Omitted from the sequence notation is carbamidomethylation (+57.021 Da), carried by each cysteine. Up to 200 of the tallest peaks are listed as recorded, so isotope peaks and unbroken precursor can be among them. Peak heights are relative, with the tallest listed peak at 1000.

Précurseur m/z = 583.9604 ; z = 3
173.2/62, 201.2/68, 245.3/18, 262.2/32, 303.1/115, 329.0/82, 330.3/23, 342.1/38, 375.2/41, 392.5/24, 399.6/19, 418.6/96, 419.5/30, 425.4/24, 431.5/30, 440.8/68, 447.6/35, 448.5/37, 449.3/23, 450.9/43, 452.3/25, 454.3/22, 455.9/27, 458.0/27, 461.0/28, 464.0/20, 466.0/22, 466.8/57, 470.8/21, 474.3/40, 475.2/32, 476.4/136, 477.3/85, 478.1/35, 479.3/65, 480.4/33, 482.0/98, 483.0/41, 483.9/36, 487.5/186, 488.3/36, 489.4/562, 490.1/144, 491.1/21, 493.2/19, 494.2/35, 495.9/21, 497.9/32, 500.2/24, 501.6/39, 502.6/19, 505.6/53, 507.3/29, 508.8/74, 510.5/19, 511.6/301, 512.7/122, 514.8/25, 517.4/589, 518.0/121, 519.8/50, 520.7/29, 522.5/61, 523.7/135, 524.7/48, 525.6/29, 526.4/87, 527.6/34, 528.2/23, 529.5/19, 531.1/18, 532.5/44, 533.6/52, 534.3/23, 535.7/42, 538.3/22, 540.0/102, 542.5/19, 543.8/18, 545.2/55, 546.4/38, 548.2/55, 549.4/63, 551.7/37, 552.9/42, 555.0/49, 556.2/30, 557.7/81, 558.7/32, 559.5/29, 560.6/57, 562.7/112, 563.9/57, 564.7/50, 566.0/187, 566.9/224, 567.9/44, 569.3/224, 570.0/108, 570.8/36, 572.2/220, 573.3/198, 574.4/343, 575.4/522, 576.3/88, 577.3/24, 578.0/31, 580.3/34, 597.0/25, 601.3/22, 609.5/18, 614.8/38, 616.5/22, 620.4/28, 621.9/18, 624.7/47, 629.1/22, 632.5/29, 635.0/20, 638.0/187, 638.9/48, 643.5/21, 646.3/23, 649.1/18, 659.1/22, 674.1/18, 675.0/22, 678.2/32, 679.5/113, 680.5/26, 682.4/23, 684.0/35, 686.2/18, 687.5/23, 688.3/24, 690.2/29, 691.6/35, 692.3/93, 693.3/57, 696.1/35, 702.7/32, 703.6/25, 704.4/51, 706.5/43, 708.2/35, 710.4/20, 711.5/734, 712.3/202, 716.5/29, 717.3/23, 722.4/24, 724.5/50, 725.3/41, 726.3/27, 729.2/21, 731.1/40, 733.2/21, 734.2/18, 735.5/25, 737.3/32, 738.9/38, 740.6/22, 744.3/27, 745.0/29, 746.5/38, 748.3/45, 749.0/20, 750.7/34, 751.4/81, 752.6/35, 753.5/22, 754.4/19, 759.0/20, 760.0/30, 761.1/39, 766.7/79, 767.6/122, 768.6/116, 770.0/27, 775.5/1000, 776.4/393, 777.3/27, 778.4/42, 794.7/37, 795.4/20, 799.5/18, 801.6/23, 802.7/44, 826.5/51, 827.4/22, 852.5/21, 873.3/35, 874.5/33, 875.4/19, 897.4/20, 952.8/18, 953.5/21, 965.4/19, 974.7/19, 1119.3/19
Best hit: SIQFVENRPFNDQR
Chance of being right: 99%
Chemical formula: C76H116N24O24 | Error: -0.0 ppm | Share of listed intensity explained: 28% | Backbone bonds with an ion: 7 of 13 | Protein match: NAD(P)-binding domain-containing protein (KP509_06G025600, A0A8T2ULB8) | Stretches of unproven order: S1-I2, N7-P9, F10-D12, Q13-R14
Annotation: 303.1 [y2+]; 679.5 [y5+]; 523.7 [y8++]; 638.0 [y10++]; 711.5 [y11++]; 775.5 [y12++]; 517.4 [y12+++]; 201.2 [b2+]; 476.4 [b4+]; 575.4 [b5+]; 704.4 [b6+]; 576.3 [b5+ 13C]; 680.5 [y5+ 13C]

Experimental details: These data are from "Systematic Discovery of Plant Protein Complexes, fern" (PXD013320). Taxon: Ceratopteris richardii. The sample: run type: fraction series; material: frond extract; extract: native extract, size exclusion chromatography. Enzyme: trypsin. The spectra were recorded on Orbitrap Fusion. Fragment m/z values are accurate only to about 0.5.